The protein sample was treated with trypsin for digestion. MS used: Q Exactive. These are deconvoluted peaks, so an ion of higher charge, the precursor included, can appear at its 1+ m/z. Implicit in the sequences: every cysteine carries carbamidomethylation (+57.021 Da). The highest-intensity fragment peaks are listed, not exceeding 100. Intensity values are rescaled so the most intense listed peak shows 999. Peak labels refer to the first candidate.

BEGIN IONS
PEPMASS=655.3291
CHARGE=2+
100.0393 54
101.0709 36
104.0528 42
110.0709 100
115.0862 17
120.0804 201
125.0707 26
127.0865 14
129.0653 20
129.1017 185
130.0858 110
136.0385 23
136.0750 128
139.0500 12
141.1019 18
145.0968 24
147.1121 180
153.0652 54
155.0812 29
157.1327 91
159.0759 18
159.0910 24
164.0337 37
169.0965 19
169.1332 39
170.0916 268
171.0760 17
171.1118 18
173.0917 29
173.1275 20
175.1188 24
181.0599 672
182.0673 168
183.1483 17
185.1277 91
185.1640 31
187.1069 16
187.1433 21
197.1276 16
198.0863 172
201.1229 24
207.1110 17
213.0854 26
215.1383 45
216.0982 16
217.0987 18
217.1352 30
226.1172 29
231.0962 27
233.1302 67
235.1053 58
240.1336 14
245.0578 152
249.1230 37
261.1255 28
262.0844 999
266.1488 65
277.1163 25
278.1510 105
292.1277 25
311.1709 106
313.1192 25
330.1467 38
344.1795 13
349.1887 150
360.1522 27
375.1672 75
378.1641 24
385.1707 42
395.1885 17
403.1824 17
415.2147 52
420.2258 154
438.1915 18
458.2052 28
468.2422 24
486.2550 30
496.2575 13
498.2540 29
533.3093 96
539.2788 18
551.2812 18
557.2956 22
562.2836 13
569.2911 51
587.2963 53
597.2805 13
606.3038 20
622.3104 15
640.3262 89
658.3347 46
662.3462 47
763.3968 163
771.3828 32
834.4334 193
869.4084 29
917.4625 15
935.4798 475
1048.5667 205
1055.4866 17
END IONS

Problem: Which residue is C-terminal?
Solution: K, that is, lysine.

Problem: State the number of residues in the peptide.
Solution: It has 12 residues.

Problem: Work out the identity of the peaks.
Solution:
104.0528 M immonium
129.1017 y1-H2O
130.0858 y1-NH3
145.0968 int. TA-CO
147.1121 y1
155.0812 int. TA-H2O
157.1327 int. LA-CO
173.0917 int. TA
185.1277 int. LA
187.1433 int. IT-CO
197.1276 int. IT-H2O
198.0863 b2-CH4SO
213.0854 int. TE-H2O
215.1383 int. IT
231.0962 int. TE
245.0578 b2-NH3
261.1255 y2-NH3
262.0844 b2
278.1510 y2
311.1709 b3-CH4SO
344.1795 int. TEL
349.1887 y3
375.1672 b3
403.1824 int. TATE
415.2147 int. ATEL
420.2258 y4
458.2052 b4-H2O
468.2422 y9++
533.3093 y5
662.3462 y6
763.3968 y7
834.4334 y8
917.4625 y9-H2O
935.4798 y9
1048.5667 y10

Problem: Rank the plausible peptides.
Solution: NM(ox)ITATELAAMK (prob. 0.99)

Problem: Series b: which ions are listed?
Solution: b2 and b3.

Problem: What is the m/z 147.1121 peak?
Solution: m/z 147.1121 is identified as y1, representing the last residue (K), charge 1+.

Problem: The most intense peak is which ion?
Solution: The ion at m/z 262.0844 is b2, corresponding to the first 2 residues (NM), charge 1+.

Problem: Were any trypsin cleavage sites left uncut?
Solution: None present.